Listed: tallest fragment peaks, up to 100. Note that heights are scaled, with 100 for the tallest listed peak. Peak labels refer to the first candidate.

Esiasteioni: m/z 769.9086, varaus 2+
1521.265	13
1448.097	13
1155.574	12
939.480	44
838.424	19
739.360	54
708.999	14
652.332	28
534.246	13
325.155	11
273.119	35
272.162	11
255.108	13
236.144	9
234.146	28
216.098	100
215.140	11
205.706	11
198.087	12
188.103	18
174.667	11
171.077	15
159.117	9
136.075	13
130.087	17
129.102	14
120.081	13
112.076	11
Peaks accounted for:
234.146,y(2) +SK
652.332,y(6)
739.360,y(7) +S
838.424,y(8) +V
939.480,y(9) +T
216.098,b(2) +NT
273.119,b(3) +G
129.102,y(1)-H2O
130.087,y(1)-NH3
198.087,b(2)-H2O
255.108,b(3)-H2O
188.103,a(2)
215.140,int LT
272.162,int TGL
136.075,immonium Y
Ranked matches:
- NTGLTLTVSGPTYSK (secure)
Mods: none
Chemical formula: C67H111N17O24
Theoretical neutral mass: 1537.7988 Da
Share of listed intensity explained: 73%
Bonds covered: 7 of 14
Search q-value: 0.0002
Neutral mass: 1537.803 Da
Order not shown by the fragments: N1-T2, L4-L6, G10-Y13, S14-K15

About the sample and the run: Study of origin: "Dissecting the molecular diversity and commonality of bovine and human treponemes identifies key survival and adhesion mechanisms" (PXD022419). Sample details: organism: Treponema pedis; material: cell pellet. The digestion used trypsin. Data were collected on Q Exactive.